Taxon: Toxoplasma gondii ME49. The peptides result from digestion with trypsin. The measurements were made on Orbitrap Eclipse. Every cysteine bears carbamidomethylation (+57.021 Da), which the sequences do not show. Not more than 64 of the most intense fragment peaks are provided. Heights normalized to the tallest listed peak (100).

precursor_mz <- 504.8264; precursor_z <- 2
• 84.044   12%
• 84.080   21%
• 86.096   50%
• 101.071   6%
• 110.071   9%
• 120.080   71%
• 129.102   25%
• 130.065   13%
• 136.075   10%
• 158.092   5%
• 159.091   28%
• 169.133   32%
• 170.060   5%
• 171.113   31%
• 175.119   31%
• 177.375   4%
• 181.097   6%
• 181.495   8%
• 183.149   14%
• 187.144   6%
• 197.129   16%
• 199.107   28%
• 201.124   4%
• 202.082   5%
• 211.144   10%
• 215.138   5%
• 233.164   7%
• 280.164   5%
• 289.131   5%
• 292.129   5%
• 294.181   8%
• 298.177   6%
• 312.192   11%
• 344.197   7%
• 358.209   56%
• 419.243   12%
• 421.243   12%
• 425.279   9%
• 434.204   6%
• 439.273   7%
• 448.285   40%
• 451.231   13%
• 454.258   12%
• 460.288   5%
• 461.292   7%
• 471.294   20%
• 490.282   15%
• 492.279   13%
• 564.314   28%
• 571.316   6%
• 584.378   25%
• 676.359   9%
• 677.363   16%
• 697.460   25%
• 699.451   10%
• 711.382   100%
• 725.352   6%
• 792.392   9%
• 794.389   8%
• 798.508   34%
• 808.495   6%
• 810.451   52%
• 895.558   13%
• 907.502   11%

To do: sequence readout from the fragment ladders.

Precursor m/z 504.8264 at 2+ works out to 1007.638 Da neutral mass.

y ions: C-terminus first, starting mass water plus a proton (19.018):
y? 358.209: +339.191 = a gap that this step does not resolve
y? 471.294: +113.085 = L/I
y? 584.378: +113.084 = L/I
y? 697.460: +113.082 = L/I
y? 798.508: +101.048 = T
y? 895.558: +97.050 = P
Last y ion to whole peptide (MH+): 113.09 = L/I

Start at 1.007 (a proton) and follow the b series from the N-terminus:
b2 211.144: +210.137 = a gap consistent with L/I + P
b3 312.192: +101.048 = T
b4 425.279: +113.087 = L/I

Result: LPTLLL{339.191}, incomplete where a mass is shown. Leu and Ile weigh the same, so both are written L.

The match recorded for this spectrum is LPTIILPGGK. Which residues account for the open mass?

PGGK weighs 339.191, for the gap of 339.191.
Total: 1007.638 Da calculated, 1007.638 Da from the precursor.

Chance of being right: 99%
Matched peaks:
K-NH3 immonium: 84.080
L/I immonium: 86.096
y1-H2O: 129.102
a2: 183.149
b2: 211.144
b3-H2O: 294.181
b3: 312.192
y4: 358.209
b4: 425.279
y9²⁺: 448.285
y5: 471.294
y6: 584.378
y7: 697.460
y8: 798.508
y9: 895.558